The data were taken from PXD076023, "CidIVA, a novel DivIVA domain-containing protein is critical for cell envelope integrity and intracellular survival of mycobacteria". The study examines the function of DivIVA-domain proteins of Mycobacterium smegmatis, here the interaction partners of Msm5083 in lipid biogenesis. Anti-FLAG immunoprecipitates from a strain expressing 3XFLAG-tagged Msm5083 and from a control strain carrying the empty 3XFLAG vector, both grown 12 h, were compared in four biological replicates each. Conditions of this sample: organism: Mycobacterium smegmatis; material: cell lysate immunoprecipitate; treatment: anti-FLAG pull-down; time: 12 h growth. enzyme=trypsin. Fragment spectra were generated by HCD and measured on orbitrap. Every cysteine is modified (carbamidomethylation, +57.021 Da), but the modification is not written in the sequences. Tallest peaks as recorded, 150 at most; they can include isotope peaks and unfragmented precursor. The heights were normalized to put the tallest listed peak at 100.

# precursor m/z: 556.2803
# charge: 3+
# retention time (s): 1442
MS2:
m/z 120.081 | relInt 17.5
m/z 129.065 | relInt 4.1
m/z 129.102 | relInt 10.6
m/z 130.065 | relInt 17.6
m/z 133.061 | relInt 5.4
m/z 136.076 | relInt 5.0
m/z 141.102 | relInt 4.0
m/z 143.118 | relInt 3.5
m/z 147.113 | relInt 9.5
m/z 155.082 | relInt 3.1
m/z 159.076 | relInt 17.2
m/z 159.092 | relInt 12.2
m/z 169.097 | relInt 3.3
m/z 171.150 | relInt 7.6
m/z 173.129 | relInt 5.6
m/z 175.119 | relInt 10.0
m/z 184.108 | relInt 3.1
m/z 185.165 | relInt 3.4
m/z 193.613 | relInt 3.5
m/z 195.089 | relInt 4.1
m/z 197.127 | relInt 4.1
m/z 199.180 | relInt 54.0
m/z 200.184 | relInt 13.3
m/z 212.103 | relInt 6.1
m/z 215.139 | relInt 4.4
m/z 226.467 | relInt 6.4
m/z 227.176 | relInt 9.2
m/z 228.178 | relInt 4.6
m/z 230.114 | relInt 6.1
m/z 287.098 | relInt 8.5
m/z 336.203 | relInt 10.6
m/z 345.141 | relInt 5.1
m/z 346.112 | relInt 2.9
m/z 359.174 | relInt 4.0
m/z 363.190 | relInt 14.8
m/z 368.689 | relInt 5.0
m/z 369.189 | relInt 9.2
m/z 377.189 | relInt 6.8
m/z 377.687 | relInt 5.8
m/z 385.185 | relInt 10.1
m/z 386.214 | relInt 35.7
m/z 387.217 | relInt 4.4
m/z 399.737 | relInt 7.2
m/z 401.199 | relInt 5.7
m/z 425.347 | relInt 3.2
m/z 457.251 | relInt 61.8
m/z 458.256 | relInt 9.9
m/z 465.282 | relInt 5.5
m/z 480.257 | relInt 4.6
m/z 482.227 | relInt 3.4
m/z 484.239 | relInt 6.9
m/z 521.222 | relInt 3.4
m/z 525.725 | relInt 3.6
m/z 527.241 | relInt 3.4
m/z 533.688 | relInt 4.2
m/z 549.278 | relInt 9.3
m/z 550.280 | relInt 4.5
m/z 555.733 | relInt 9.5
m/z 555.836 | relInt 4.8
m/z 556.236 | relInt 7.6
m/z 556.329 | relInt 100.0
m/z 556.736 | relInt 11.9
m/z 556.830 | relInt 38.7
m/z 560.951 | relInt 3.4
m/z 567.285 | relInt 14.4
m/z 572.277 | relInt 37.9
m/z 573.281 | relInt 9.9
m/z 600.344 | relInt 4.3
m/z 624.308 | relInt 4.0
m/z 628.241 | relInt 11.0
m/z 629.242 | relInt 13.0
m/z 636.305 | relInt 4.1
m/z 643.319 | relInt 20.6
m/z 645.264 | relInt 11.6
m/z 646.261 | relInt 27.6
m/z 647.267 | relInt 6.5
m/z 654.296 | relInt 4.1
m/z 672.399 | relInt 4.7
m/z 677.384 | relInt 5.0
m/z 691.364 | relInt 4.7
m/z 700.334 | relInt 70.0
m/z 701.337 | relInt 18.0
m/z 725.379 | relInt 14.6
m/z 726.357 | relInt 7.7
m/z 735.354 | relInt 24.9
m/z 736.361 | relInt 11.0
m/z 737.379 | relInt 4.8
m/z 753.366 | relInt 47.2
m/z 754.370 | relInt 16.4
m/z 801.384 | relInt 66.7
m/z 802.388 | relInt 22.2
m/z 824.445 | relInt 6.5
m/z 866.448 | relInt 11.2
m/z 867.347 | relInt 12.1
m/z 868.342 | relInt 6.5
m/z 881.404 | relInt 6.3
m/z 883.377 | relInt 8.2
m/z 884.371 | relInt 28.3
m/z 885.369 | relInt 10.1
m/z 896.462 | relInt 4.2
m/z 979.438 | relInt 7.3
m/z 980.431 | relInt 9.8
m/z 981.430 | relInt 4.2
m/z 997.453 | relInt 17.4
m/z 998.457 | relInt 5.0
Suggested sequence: VVHGSSWITGADAPNR, 99%
Bonds covered: 11 of 15 | Observed mass: 1665.819 Da
Peaks accounted for: 129.07 int GA; 141.10 int AP-CO; 159.08 int TG; 159.09 imm W; 169.10 int AP; 171.15 a2; 175.12 y1; 184.11 int PN-CO; 193.61 y3++; 195.09 int HG; 197.13 int IT-H2O; 212.10 int PN; 215.14 int IT; 230.11 int TGA; 336.20 b3; 345.14 int TGAD; 369.19 y3-NH3; 377.19 b7++; 386.21 y3; 387.22 y3 iso1; 401.20 y8++; 457.25 y4; 458.26 y4 iso1; 480.26 b5; 549.28 b6-H2O; 550.28 b6-H2O iso1; 567.29 b6; 572.28 y5; 573.28 y5 iso1; 643.32 y6; 700.33 y7; 701.34 y7 iso1; 735.35 b7-H2O; 736.36 b7-H2O iso1; 753.37 b7; 754.37 b7 iso1; 801.38 y8; 802.39 y8 iso1; 866.45 b8; 896.46 y9-H2O